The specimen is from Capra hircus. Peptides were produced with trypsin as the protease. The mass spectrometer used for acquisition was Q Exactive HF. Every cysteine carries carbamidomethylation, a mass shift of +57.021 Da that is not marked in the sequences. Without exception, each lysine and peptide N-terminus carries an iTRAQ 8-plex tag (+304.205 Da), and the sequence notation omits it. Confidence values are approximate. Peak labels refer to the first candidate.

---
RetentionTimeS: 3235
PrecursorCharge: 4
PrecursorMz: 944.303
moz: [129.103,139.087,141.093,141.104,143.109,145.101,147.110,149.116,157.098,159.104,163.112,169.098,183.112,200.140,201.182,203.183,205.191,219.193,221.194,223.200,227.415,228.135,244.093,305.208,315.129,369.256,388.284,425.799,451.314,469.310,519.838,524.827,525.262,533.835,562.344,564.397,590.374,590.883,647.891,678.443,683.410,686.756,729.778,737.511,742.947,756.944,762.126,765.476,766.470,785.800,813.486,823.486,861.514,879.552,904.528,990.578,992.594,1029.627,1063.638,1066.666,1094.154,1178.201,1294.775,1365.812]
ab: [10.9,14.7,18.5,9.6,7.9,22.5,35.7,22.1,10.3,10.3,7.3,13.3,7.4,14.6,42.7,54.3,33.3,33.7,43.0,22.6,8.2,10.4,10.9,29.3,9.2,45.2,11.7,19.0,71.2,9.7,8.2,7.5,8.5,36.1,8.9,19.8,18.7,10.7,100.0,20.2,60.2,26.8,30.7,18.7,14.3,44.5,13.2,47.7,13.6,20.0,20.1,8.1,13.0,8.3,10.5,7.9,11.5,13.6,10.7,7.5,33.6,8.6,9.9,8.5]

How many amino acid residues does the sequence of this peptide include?
Peptide length = 23 residues.

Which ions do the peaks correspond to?
y1 +K (451.314), y2 +L (564.397), y3 +N (678.443), y4 +S (765.476), y6 +NL (992.594), y7 +A (1063.638), b1 +K (737.511), b1++ (369.256), b2++ +I (425.799), b3++ +S (469.310), b4 +E (1066.666), b4++ (533.835), b5++ +L (590.374), b6 +D (1294.775), b6++ (647.891), b7 +A (1365.812), b7++ (683.410), b8++ +F (756.944), b9++ +L (813.486), b10++ +K (1029.627), b10+++ (686.756), b11++ +E (1094.154), b11+++ (729.778), b12+++ +P (762.126), b13++ +A (1178.201), b13+++ (785.800), b14+++ +L (823.486), b15+++ +N (861.514), b16+++ +E (904.528), b4-H2O++ (524.827), int(PA) (169.098), int(LN-CO) (200.140), int(LN) (228.135), int(NE) (244.093), int(NEA) (315.129), int(PALNE) (525.262), int(KE) (562.344), intact tag (305.208)

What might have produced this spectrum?
* KISELDAFLKEPALNEANLSNLK [0.99]

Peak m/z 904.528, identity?
Ion b16+++ is the peak at m/z 904.528: the first 16 residues (KISELDAFLKEPALNE), charge 3+.

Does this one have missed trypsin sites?
2 missed, following K1 and K10.